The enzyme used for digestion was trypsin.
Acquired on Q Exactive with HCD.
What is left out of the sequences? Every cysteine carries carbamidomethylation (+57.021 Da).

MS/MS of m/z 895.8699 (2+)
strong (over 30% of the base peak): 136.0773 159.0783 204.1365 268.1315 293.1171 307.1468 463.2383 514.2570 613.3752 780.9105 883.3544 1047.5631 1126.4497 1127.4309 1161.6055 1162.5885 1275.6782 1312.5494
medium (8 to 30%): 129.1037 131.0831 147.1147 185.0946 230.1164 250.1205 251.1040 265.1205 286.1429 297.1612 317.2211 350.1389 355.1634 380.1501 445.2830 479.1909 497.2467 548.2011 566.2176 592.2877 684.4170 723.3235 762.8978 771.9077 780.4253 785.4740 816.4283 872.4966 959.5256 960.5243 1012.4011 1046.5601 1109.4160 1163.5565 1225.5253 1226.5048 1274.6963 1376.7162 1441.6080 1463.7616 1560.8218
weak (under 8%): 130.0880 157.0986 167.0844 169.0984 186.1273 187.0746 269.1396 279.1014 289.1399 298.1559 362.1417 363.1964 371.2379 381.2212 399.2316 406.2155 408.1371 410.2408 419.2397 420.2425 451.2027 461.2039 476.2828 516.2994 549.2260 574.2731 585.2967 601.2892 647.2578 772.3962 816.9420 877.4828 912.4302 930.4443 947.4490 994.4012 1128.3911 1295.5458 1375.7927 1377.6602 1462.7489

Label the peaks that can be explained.
y1 +K 147.11; y2 +C 307.15; y3 +V 406.22; y4 +G 463.24; y5 +E 592.29; y6 +M 723.32; y7 +C 883.35; y8 +E 1012.40; y9 +N 1126.45; y10 +V 1225.53; y11 +S 1312.55; y12 +E 1441.61; b2 +AD 187.07; b3 +Y 350.14; b4 +E 479.19; b5 +S 566.22; y1-H2O 129.10; y1-NH3 130.09; y5-H2O 574.27; y8-H2O 994.40; y9-NH3 1109.42; b5-H2O 548.20; a2 159.08; internal-EGV-H2O 268.13; internal-EGV 286.14; internal-YES-H2O 362.14; internal-YES 380.15; immonium Y 136.08

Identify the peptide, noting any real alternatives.
- ADYESVNECMEGVCK (prob. 99%)

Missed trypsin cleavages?
The peptide contains none.

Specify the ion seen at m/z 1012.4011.
The ion at m/z 1012.4011 is y8, corresponding to the last 8 residues (ECMEGVCK), charge 1+.